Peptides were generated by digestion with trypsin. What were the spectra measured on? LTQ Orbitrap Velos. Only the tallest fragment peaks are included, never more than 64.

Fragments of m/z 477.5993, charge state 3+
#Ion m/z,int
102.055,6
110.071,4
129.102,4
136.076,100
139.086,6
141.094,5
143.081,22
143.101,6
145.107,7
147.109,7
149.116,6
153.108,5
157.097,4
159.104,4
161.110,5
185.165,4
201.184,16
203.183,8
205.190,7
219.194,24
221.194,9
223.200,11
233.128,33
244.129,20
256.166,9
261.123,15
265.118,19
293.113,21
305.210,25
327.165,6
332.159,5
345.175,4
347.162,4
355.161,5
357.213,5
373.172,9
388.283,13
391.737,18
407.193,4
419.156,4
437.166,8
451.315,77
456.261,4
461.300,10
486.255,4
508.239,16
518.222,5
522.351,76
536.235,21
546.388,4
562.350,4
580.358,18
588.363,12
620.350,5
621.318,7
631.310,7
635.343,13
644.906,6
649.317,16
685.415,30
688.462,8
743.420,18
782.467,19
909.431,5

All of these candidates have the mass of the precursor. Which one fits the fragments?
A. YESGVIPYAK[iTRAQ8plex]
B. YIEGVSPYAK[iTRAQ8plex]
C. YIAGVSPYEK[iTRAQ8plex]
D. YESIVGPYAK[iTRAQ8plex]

Option A. The b and y ion matches total 10 for A, 7 for B, 3 for C and 8 for D.

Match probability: 99%
Peak assignments:
  451.315 y1
  522.351 y2
  685.415 y3
  782.467 y4
  391.737 y4 2+
  293.113 b2
  437.166 b4
  536.235 b5
  649.317 b6
  909.431 b8
  419.156 b4-H2O
  518.222 b5-H2O
  631.310 b6-H2O
  265.118 a2
  508.239 a5
  621.318 a6
  129.102 internal GV-CO
  157.097 internal GV
  233.128 internal PY-CO
  244.129 internal SGV
  261.123 internal PY
  332.159 internal PYA
  357.213 internal SGVI
  373.172 internal ESGV
  102.055 immonium E
  136.076 immonium Y
  305.210 intact tag